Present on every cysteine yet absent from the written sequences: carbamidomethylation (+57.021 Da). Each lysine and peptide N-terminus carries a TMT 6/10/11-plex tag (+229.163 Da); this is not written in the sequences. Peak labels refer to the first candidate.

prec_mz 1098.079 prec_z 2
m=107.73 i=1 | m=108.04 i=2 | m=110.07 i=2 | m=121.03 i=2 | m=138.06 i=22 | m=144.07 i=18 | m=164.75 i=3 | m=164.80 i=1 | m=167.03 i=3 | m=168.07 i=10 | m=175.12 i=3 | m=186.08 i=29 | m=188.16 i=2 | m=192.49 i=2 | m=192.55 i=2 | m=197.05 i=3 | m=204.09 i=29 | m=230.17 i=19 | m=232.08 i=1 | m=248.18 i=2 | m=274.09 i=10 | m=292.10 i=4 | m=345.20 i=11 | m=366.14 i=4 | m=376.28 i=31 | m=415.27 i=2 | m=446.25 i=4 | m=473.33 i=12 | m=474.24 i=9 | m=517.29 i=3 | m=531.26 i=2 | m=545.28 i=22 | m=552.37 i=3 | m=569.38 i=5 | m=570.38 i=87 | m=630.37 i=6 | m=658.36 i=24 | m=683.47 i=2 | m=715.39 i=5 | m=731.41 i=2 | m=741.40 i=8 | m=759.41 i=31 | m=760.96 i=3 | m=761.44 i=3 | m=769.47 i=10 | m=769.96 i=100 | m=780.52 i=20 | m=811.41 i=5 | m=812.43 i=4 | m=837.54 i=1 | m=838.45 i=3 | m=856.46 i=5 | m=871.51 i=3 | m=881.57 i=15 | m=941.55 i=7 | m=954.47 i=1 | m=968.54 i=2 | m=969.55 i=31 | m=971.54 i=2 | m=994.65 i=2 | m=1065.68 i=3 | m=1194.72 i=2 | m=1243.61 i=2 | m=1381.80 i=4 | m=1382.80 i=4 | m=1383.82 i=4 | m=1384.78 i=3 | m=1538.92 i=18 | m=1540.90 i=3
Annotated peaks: 376.28: y1; 473.33: y2; 570.38: y3; 683.47: y4; 780.52: y5; 881.57: y6; 994.65: y7; 1065.68: y8; 345.20: b1; 474.24: b2; 545.28: b3; 658.36: b4; 759.41: b5; 856.46: b6; 969.55: b7; 552.37: y3-H2O; 741.40: b5-H2O; 838.45: b6-H2O; 446.25: a2; 517.29: a3; 630.37: a4; 731.41: a5; 941.55: a7; 138.06: HexNAc fragment oxonium; 144.07: HexNAc fragment oxonium; 168.07: HexNAc-2H2O oxonium; 186.08: HexNAc-H2O oxonium; 204.09: HexNAc oxonium; 274.09: NeuAc-H2O oxonium; 292.10: NeuAc oxonium; 366.14: HexHexNAc oxonium; 769.96: Y0²⁺; 871.51: Y1²⁺; 1538.92: Y0; 230.17: intact tag
Candidate: DEAIT[Glycan:O-HexNAc1Hex1NeuAc1]PLPPK, probability 90%
Modified residues: O-linked sugar of composition HexNAc1Hex1NeuAc1 on T5
Formula: C90[13C]8H161N15[15N]2O38
Calculated mass: 2194.1398 Da
Explained intensity: 86%
Precursor neutral mass: 2194.143 Da
Order not shown by the fragments: none

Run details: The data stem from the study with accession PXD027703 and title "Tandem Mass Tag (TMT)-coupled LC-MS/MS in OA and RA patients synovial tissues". The sample was prepared from Homo sapiens. Recorded for this sample: run type: fraction series; material: synovial tissue; mixed groups: rheumatoid arthritis pools and osteoarthritis pools; extract: high pH reversed-phase peptide fraction. Enzymatic digestion was performed using trypsin. Setup: Q Exactive, HCD.